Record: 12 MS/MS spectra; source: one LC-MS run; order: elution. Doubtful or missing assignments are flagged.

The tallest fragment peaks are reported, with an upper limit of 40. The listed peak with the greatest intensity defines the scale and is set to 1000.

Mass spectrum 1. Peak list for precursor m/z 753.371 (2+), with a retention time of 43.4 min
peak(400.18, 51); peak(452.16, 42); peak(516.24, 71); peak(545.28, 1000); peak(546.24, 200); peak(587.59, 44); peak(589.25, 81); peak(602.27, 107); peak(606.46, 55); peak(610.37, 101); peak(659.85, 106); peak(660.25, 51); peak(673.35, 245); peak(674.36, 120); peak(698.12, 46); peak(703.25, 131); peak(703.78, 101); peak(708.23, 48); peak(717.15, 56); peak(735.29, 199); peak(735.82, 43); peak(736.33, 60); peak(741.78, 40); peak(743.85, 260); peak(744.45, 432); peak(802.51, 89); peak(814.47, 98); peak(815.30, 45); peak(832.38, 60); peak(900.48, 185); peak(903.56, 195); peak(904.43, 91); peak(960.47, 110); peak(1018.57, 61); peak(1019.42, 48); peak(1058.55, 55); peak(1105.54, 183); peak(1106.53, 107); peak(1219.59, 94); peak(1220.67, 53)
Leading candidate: VSVNSDTEKPWSR via the M+1 peak 99%
Elemental formula: C64H101N19O23 | Matched intensity: 69% | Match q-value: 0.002 | Taxon: Prymnesium parvum
Identified fragments: 545.28: y4 | 673.35: y5 | 802.51: y6 | 903.56: y7 | 452.16: y7++ | 1018.57: y8 | 1105.54: y9 | 1219.59: y10 | 610.37: y10++ | 659.85: y11++ | 400.18: b4 | 602.27: b6 | 703.25: b7 | 832.38: b8 | 960.47: b9 | 814.47: b8-H2O | 743.85: precursor-H2O++ | 546.24: y4 M+1 | 674.36: y5 M+1 | 904.43: y7 M+1 | 1019.42: y8 M+1 | 1106.53: y9 M+1 | 1220.67: y10 M+1

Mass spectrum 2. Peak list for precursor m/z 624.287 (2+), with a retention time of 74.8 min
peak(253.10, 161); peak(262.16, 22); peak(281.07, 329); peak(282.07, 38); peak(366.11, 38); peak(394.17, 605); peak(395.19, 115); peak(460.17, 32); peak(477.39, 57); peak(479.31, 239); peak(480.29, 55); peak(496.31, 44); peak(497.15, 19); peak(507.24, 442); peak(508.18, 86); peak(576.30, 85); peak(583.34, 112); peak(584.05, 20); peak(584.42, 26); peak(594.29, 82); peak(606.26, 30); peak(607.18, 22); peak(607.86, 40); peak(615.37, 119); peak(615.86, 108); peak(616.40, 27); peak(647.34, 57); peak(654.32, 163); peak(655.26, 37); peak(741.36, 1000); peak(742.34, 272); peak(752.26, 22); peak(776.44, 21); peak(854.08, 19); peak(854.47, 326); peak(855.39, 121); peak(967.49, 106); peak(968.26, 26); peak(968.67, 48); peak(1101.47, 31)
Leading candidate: C(pyrocam)HLISASSFDK 75%; else other 25%
Identified fragments: 262.16: y2 | 496.31: y4 | 583.34: y5 | 654.32: y6 | 741.36: y7 | 854.47: y8 | 967.49: y9 | 281.07: b2 | 394.17: b3 | 507.24: b4 | 594.29: b5 | 752.26: b7 | 1101.47: b10 | 576.30: b5-H2O | 647.34: b6-H2O | 253.10: a2 | 366.11: a3 | 479.31: a4 | 615.37: precursor-H2O++ | 395.19: b3 M+1 | 497.15: y4 M+1 | 508.18: b4 M+1 | 655.26: y6 M+1 | 742.34: y7 M+1 | 855.39: y8 M+1

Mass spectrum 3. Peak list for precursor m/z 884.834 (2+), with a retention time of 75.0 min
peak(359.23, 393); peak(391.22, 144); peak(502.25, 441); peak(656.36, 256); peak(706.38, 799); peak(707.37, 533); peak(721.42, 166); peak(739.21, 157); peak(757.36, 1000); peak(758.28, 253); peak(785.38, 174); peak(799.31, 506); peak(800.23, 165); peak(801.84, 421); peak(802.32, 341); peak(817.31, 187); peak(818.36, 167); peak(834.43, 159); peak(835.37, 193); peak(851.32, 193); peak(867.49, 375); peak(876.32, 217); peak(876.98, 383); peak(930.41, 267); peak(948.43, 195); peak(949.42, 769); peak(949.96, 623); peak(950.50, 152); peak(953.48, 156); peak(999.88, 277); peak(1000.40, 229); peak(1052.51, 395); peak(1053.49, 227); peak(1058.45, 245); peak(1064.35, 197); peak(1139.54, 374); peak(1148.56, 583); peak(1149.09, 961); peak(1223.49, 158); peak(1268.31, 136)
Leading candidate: EAEGC(cam)DC(cam)LQGFNMTH 60%; else other 40%
Identified fragments: 502.25: y4 | 706.38: y6 | 834.43: y7 | 817.31: y7-NH3 | 930.41: y8-NH3

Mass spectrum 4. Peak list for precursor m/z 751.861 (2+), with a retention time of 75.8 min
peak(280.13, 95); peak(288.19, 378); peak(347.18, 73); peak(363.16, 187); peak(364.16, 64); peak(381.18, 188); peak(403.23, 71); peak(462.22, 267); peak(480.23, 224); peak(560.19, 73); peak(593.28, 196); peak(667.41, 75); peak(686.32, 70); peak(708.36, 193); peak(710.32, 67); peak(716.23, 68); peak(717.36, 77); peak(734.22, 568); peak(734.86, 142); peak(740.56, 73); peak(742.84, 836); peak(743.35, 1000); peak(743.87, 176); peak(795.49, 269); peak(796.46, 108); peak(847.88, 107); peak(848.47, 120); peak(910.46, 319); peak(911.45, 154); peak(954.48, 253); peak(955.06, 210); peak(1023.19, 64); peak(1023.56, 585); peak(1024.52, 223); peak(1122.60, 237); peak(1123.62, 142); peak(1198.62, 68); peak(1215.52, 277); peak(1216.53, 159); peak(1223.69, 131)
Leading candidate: (fo)-NHTVLDQTYDLR 85%; else other 15%
Elemental formula: C64H99N19O23 | Matched intensity: 65% | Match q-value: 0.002
Identified fragments: 288.19: y2 | 403.23: y3 | 667.41: y5 | 795.49: y6 | 910.46: y7 | 1023.56: y8 | 1122.60: y9 | 1223.69: y10 | 280.13: b2 | 381.18: b3 | 480.23: b4 | 593.28: b5 | 708.36: b6 | 1215.52: b10 | 363.16: b3-H2O | 462.22: b4-H2O | 1198.62: b10-NH3 | 743.35: precursor-H2O++ | 796.46: y6 M+1 | 911.45: y7 M+1 | 1024.52: y8 M+1 | 1123.62: y9 M+1 | 1216.53: b10 M+1

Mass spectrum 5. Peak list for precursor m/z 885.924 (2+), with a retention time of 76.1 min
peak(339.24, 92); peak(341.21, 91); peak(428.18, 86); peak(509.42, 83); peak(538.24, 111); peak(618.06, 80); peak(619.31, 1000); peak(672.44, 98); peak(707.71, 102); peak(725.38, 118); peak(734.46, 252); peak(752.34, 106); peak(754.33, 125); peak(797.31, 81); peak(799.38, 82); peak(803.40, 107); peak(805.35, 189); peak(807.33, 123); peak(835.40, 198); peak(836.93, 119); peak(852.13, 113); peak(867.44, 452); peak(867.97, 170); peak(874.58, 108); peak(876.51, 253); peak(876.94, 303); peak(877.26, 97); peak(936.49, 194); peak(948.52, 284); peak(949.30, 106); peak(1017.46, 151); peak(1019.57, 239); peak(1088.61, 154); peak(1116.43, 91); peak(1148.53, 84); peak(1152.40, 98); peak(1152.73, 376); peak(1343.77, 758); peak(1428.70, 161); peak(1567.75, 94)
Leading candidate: (fo)-EANPDKASALQDAIDGK 40%; else other 60%
Identified fragments: 618.06: y6 | 1017.46: y10 | 509.42: y10++ | 1088.61: y11 | 1428.70: y14 | 807.33: y16++ | 754.33: b7 | 1567.75: b15 | 538.24: b5-NH3 | 876.94: precursor-H2O++

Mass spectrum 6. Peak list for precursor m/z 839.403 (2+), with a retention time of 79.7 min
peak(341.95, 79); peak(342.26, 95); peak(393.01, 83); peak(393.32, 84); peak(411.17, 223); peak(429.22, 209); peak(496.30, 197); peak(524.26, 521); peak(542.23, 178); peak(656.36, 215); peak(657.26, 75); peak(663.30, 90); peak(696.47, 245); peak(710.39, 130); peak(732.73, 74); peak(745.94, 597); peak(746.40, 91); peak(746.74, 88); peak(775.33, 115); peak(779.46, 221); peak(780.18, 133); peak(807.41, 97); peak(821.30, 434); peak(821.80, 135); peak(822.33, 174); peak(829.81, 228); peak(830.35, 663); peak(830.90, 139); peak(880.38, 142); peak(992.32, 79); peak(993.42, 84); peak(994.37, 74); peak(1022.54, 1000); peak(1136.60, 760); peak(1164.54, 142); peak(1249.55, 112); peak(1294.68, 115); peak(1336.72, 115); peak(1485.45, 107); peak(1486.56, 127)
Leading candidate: (fo)-NQASLNPTNTIYDAK 40%; else other 60%
Identified fragments: 496.30: y4 | 710.39: y6 | 1022.54: y9 | 1136.60: y10 | 1249.55: y11 | 1336.72: y12 | 342.26: b3 | 429.22: b4 | 542.23: b5 | 656.36: b6 | 807.41: y7-NH3 | 411.17: b4-H2O | 524.26: b5-H2O | 1164.54: b11-H2O | 830.35: precursor-H2O++ | 657.26: b6 M+1

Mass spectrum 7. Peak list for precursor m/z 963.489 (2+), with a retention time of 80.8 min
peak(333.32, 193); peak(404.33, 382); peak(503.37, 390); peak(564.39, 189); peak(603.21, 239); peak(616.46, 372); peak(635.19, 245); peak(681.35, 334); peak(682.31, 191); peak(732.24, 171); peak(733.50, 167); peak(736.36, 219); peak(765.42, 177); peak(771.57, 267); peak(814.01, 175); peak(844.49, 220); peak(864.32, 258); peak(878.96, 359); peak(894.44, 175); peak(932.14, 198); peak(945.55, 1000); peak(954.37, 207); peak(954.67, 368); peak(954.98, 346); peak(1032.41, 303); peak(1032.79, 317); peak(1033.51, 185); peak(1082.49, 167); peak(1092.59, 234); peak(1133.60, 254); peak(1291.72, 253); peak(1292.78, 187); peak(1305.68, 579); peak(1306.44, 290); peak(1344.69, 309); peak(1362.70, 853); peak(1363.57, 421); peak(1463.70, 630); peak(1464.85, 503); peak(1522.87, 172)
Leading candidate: VVTYTGN(deam)GTSTDIIVASAR 99%
Elemental formula: C82H136N22O31 | Matched intensity: 67% | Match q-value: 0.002 | Taxon: Prymnesium parvum
Identified fragments: 333.32: y3 | 404.33: y4 | 503.37: y5 | 616.46: y6 | 844.49: y8 | 945.55: y9 | 1032.41: y10 | 1133.60: y11 | 1305.68: y13 | 1362.70: y14 | 1463.70: y15 | 732.24: y15++ | 814.01: y16++ | 864.32: y17++ | 564.39: b5 | 736.36: b7 | 894.44: b9 | 1082.49: b11 | 1522.87: b15 | 603.21: b6-H2O | 765.42: a8 | 954.67: precursor-H2O++ | 1363.57: y14 M+1 | 1464.85: y15 M+1

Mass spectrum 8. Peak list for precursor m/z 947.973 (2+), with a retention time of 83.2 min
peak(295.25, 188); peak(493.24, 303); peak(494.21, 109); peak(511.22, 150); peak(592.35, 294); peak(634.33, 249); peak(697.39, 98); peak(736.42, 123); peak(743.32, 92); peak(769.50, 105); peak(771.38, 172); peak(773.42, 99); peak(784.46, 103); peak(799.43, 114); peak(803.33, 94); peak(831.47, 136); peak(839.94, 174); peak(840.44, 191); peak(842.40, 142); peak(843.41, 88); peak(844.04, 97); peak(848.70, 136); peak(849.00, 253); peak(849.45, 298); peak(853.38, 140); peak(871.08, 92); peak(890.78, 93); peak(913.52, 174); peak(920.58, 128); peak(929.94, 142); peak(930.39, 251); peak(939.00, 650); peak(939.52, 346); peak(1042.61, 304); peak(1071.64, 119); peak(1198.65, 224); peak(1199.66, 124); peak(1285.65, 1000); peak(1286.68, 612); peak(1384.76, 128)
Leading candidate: (fo)-GLPNTVSGVEAAHSLSAEK 80%; else other 20%
Identified fragments: 634.33: y6 | 771.38: y7 | 842.40: y8 | 913.52: y9 | 1042.61: y10 | 1198.65: y12 | 1285.65: y13 | 1384.76: y14 | 743.32: y15++ | 849.00: y17++ | 511.22: b5 | 697.39: b7 | 853.38: b9 | 839.94: y17-H2O++ | 493.24: b5-H2O | 592.35: b6-H2O | 736.42: b8-H2O | 939.00: precursor-H2O++ | 843.41: y8 M+1 | 1199.66: y12 M+1 | 1286.68: y13 M+1

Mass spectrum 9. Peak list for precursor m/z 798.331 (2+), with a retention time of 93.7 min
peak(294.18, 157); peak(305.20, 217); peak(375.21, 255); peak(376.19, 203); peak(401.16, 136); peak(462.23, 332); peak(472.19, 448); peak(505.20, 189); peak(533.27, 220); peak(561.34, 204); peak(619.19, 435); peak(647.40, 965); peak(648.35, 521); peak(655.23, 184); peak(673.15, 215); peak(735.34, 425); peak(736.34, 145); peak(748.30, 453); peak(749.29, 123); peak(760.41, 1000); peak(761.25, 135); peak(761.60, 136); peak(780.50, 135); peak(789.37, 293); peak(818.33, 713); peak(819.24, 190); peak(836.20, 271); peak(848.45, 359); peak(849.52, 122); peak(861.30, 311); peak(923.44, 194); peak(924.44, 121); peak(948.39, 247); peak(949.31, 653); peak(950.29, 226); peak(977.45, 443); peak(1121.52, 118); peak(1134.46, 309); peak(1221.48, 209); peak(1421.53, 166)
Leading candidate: C(pyrocam)EQAFELSDASAER 70%; else other 30%
Identified fragments: 375.21: y3 | 462.23: y4 | 533.27: y5 | 648.35: y6 | 735.34: y7 | 848.45: y8 | 977.45: y9 | 401.16: b3 | 472.19: b4 | 619.19: b5 | 748.30: b6 | 861.30: b7 | 948.39: b8 | 1134.46: b10 | 1221.48: b11 | 1421.53: b13 | 789.37: precursor-H2O++ | 736.34: y7 M+1 | 749.29: b6 M+1 | 849.52: y8 M+1

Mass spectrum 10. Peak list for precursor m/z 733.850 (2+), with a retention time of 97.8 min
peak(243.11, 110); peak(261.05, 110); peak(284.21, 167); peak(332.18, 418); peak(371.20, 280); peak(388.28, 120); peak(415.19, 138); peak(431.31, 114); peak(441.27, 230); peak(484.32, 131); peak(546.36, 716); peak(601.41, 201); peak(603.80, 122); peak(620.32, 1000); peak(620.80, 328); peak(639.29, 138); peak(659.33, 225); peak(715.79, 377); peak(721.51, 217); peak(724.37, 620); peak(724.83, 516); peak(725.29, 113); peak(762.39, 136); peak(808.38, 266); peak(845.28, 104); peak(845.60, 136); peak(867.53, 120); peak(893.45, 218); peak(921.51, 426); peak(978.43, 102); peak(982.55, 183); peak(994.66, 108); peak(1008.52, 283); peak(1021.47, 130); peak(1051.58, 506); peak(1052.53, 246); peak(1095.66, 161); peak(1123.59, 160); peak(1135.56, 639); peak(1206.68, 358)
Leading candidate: (fo)-LTTDYDALDVANK 90%
Elemental formula: C63H99N15O25 | Matched intensity: 47% | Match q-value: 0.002 | Taxon: Prymnesium parvum
Identified fragments: 261.05: y2 | 332.18: y3 | 431.31: y4 | 546.36: y5 | 659.33: y6 | 845.60: y8 | 1008.52: y9 | 1123.59: y10 | 243.11: b2 | 808.38: b7 | 921.51: b8 | 1135.56: b10 | 1206.68: b11 | 441.27: b4-H2O | 893.45: a8 | 724.37: precursor-H2O++

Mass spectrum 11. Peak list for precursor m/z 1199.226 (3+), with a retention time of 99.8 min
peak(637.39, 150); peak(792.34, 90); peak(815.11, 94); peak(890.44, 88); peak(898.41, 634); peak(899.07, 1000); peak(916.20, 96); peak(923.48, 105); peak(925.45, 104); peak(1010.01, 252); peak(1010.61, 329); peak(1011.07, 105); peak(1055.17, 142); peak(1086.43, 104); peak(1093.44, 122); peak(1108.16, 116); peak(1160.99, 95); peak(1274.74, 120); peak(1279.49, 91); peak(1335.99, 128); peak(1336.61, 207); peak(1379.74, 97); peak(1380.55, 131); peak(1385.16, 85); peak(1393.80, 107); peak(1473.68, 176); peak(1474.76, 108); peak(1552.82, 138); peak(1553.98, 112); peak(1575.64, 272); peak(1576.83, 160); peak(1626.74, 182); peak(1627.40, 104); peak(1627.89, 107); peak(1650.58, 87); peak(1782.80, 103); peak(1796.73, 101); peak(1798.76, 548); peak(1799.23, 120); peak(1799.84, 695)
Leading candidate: FQGFGSDAIGGGGGGNGSFQPPGASLNPQGQDAGYVPK via the M+2 peak 30%; else FQGFGSDAIGGGGGGN(deam)GSFQPPGASLNPQGQDAGYVPK via the M+1 peak 20%; else FQGFGSDAIGGGGGGNGSFQPPGASLN(deam)PQGQDAGYVPK via the M+1 peak 5%; else other 45%
A deamidated peptide is hard to tell from a heavier isotope of the unmodified one.
Identified fragments under the best match: 637.39: y12++ | 1473.68: y14 | 898.41: y18++ | 1108.16: y22++ | 1279.49: y27++ | 1336.61: y29++ | 923.48: b9 | 1379.74: b16 | 1798.76: b20 | 1160.99: b26++ | 792.34: b8-H2O | 1474.76: y14 M+1

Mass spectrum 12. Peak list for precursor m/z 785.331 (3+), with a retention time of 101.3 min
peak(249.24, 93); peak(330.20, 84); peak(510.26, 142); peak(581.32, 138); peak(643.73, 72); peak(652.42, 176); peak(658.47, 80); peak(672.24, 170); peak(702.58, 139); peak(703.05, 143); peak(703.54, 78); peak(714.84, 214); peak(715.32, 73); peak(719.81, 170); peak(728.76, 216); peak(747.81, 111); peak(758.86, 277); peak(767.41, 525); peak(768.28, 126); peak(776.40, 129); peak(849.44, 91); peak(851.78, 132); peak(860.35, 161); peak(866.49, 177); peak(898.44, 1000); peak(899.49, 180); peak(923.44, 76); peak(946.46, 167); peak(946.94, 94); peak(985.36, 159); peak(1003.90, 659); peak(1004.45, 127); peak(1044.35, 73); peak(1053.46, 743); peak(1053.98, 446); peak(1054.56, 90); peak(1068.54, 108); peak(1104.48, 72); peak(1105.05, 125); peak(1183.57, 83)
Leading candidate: FTVDC(cam)SQPVDDGIMDAASFEK with a sodium ion in place of a proton (+21.982 Da) (unlocalised) 90%
Taxon: Prymnesium parvum
Identified fragments: 510.26: y4 | 581.32: y5 | 652.42: y6 | 767.41: y7 | 898.44: y8 | 1068.54: y10 | 1183.57: y11 | 758.86: y14++ | 866.49: y16++ | 946.46: y17++ | 1003.90: y18++ | 1053.46: y19++ | 249.24: b2 | 643.73: b11++ | 672.24: b12++ | 728.76: b13++ | 851.78: b15++ | 1044.35: y19-H2O++ | 330.20: b3-H2O | 719.81: b13-H2O++ | 768.28: y7 M+1 | 899.49: y8 M+1

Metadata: Source organism: Prymnesium parvum. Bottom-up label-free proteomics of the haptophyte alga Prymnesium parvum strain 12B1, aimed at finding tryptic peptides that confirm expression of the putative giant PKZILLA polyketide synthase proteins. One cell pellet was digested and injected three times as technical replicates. Conditions of this sample: strain: 12B1; material: lyophilized cell pellet; extract: tryptic peptides (urea/SDS lysate). Protease: trypsin. Fragmentation by CID; spectra measured on Orbitrap Fusion. Fragment m/z values are accurate only to about 0.5.